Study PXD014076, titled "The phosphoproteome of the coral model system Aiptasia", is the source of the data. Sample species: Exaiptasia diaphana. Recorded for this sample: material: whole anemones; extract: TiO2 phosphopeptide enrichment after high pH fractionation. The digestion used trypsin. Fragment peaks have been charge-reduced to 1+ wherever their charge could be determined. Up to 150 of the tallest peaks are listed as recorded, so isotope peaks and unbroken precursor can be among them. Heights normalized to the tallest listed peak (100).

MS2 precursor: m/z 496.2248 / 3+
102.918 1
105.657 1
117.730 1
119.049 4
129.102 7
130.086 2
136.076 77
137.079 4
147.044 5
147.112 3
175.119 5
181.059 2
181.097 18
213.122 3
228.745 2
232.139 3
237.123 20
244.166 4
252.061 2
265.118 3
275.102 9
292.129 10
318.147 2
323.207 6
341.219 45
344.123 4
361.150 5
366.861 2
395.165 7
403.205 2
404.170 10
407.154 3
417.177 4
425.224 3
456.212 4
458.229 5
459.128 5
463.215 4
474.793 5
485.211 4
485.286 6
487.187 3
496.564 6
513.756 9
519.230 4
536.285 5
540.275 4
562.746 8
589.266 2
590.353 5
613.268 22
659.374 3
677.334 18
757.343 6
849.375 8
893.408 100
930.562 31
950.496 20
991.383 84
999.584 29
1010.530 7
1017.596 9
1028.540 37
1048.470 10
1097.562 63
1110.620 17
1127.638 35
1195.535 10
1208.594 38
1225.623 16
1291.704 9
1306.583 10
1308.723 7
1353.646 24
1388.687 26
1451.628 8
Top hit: YQS(ph)PPRRT(ph)PPK
Confidence: 99%
Modifications: phosphorylation on S3 and phosphorylation on T8 | Molecular formula: C59H97N19O22P2 | Intensity explained: 36% | Cleavages seen: 5 of 10 | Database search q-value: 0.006 | Observed mass: 1485.653 Da | Order taken from the database: Y1-Q2, P4-T8
Peak labels: 136.076 imm Y | 1097.562 y9-H3PO4 | 341.219 y3 | 1028.540 y8 | 930.562 y8-H3PO4 | 1225.623 y10-H3PO4 | 1195.535 y9 | 1306.583 y10-NH3 | 292.129 b2 | 1048.470 b8-H3PO4 | 275.102 b2-NH3 | 1010.530 y8-H2O | 129.102 y1-H2O | 323.207 y3-H2O | 361.150 b3-H3PO4 | 459.128 b3 | 137.079 imm Y 13C | 244.166 y2 | 147.112 y1 | 589.266 y9-H2O++ | 130.086 y1-NH3